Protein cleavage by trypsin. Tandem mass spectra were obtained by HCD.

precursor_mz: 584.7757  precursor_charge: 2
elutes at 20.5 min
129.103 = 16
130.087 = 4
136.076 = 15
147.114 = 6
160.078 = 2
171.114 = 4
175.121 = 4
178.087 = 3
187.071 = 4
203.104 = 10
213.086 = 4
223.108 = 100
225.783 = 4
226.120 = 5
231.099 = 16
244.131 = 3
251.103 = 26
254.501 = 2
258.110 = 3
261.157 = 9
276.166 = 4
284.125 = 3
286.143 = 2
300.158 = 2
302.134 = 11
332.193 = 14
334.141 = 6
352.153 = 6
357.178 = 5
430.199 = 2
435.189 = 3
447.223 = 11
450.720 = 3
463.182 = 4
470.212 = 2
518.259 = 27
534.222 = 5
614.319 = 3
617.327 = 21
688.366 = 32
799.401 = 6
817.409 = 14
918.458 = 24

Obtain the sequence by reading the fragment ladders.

Neutral precursor mass: 1167.537 Da, from m/z 584.7757 at charge 2+.

Starting from water plus a proton (19.018), the y series reads from the C-terminus:
y1 147.114: +128.096 = K
y2 261.157: +114.043 = N
y3 332.193: +71.036 = A
y4 447.223: +115.030 = D
y5 518.259: +71.036 = A
y6 617.327: +99.068 = V
y7 688.366: +71.039 = A
y8 817.409: +129.043 = E
y9 918.458: +101.049 = T
MH+ minus the last y ion: 250.09 = a gap, perhaps C + F, or S + Y

b series | from N-terminus | start H+ (1.007):
b2 251.103: +250.096 = a gap, perhaps C + F, or S + Y
b3 352.153: +101.050 = T

That gives [gap 250.096]TEAVADANK; these steps do not settle the rest.

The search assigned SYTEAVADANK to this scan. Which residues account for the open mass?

250.096 Da is SY, whose residues add up to 250.095.
Total: 1167.541 Da calculated, 1167.537 Da from the precursor.

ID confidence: 99%
Fragment ions: y1-18 at 129.103 | y1-17 at 130.087 | immonium Y at 136.076 | y1 at 147.114 | int AV at 171.114 | int AD at 187.071 | int TE-28 at 203.104 | int TE-18 at 213.086 | a2 at 223.108 | int TE at 231.099 | y2-17 at 244.131 | b2 at 251.103 | int ADA at 258.110 | y2 at 261.157 | int TEA-18 at 284.125 | int VAD at 286.143 | int EAV at 300.158 | int TEA at 302.134 | y3 at 332.193 | b3-18 at 334.141 | b3 at 352.153 | int AVAD at 357.178 | y4-17 at 430.199 | y4 at 447.223 | b4-18 at 463.182 | y5 at 518.259 | b5-18 at 534.222 | y6 at 617.327 | y7 at 688.366 | y8-18 at 799.401 | y8 at 817.409 | y9 at 918.458